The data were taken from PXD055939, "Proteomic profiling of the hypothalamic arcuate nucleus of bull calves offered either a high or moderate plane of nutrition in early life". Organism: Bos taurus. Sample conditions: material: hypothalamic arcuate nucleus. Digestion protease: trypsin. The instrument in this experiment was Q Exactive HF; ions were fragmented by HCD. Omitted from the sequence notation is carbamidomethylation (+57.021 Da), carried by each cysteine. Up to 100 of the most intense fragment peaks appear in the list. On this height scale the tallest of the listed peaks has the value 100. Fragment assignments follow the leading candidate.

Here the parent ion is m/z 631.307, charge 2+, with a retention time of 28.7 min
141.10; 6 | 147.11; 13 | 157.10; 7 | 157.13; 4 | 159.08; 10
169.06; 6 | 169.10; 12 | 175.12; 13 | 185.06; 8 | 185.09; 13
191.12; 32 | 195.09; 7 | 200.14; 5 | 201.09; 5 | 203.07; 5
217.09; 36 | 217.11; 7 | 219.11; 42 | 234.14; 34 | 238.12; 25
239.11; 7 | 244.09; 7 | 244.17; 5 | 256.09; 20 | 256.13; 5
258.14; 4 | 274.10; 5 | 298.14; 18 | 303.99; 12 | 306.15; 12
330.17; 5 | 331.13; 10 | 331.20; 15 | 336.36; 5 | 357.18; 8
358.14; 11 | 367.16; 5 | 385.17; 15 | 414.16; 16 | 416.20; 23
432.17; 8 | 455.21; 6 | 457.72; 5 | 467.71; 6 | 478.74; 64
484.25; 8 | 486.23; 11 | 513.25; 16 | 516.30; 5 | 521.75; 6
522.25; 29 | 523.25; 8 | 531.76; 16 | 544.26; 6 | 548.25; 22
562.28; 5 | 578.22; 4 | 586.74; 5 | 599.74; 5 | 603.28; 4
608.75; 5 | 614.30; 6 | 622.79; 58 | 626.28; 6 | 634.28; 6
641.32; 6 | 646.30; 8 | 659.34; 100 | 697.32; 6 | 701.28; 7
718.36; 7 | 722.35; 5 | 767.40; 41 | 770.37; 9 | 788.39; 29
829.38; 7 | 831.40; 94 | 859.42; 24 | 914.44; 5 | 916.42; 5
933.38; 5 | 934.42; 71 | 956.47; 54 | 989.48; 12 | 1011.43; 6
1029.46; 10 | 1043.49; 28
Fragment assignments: y1 +K (147.11) | y2 +S (234.14) | y3 +P (331.20) | y6 +SGS (562.28) | y7 +P (659.34) | y7++ (330.17) | y8 +E (788.39) | y9 +A (859.42) | y10 +P (956.47) | y10++ (478.74) | y11 +S (1043.49) | y11++ (522.25) | b2 +FA (219.11) | b3 +S (306.15) | b6 +PAE (603.28) | y7-H2O (641.32) | y8-H2O (770.37) | y11-H2O++ (513.25) | a2 (191.12) | p-NH3++ (622.79) | internal PA-CO (141.10) | internal SP-CO (157.10) | internal AS (159.08) | internal PA (169.10) | internal SP (185.09) | internal AE (201.09) | internal PAE (298.14) | internal SPAE (385.17)
Leading candidate: FASPAEPSGSPSK [very high]
Calculated mass: 1260.5986 Da
Share of listed intensity explained: 49%
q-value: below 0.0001
From protein: Ras association (RalGDS/AF-6) and pleckstrin homology domains 1 (RAPH1, A0A3Q1M2Z8)
Position in protein: 1041-1053
Neutral mass: 1260.599 Da